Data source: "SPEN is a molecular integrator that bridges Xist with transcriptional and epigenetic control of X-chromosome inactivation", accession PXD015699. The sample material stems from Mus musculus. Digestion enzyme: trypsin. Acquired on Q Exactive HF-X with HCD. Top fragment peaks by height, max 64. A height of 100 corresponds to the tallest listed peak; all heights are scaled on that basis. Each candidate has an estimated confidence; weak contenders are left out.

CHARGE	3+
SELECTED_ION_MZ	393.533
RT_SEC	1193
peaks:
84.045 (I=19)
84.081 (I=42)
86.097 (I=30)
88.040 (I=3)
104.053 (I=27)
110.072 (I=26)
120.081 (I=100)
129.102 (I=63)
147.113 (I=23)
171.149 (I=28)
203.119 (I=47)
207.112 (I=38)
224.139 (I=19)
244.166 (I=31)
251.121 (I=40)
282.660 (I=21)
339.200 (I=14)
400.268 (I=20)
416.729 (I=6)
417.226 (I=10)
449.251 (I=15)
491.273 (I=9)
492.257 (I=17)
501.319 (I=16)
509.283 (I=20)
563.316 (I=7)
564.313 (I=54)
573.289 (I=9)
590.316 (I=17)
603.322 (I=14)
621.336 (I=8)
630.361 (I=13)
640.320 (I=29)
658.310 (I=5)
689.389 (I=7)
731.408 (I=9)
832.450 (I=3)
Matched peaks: 147.113 [y1 +K], 400.268 [y3 +PR], 501.319 [y4 +T], 630.361 [y5 +E], 731.408 [y6 +T], 832.450 [y7 +T], 416.729 [y7++], 129.102 [y1-H2O], 84.045 [E-H2O immonium], 84.081 [K-NH3 immonium], 104.053 [M immonium]
Potential peptides:
1. QSMTTETPRK (high)
Calculated monoisotopic mass: 1177.5761 Da
Share of listed intensity explained: 28%
Bonds covered: 6 of 9
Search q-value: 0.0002
Protein match: PHD finger protein 3 (Phf3, B2RQG2)
Residues: 477-486
Observed mass: 1177.577 Da